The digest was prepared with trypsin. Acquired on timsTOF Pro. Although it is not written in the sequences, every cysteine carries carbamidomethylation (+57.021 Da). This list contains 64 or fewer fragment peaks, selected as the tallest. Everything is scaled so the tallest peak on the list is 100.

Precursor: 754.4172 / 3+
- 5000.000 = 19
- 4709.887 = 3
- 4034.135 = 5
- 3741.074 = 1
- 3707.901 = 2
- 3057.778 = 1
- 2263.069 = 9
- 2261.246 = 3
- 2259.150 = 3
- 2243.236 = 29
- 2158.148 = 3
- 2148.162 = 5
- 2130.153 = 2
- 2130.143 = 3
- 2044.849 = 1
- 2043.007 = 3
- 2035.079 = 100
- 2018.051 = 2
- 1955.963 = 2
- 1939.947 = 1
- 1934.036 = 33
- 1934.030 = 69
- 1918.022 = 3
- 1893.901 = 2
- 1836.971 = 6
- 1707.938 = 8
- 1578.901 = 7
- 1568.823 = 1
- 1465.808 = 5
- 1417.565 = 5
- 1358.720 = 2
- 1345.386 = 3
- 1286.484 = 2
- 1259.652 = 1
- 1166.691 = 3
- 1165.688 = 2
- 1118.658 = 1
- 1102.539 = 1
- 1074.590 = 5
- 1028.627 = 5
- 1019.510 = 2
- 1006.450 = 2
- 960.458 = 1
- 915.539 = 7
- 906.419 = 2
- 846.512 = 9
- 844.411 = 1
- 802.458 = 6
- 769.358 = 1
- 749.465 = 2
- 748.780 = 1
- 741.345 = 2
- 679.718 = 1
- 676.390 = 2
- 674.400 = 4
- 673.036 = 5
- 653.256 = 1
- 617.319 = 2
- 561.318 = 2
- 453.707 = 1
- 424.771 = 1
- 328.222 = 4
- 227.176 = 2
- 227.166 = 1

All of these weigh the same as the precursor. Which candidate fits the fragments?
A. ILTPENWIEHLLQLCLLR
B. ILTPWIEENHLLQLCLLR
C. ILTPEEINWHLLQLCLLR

The peptide is ILTPEEINWHLLQLCLLR (C). Series b and y, matched ions: 15 for A, 14 for B and 18 for C.

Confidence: 0.99
Marked peaks: 227.18 (b2) | 328.22 (b3) | 561.32 (y4) | 617.32 (b10++) | 674.40 (y5) | 676.39 (y10++) | 802.46 (y6) | 915.54 (y7) | 1028.63 (y8) | 1074.59 (y17++) | 1165.69 (y9) | 1166.69 (y9 isotope) | 1465.81 (y11) | 1578.90 (y12) | 1707.94 (y13) | 1836.97 (y14) | 1934.03 (y15) | 2018.05 (y16-NH3) | 2035.08 (y16) | 2130.15 (y17-H2O) | 2148.16 (y17) | 2261.25 (precursor)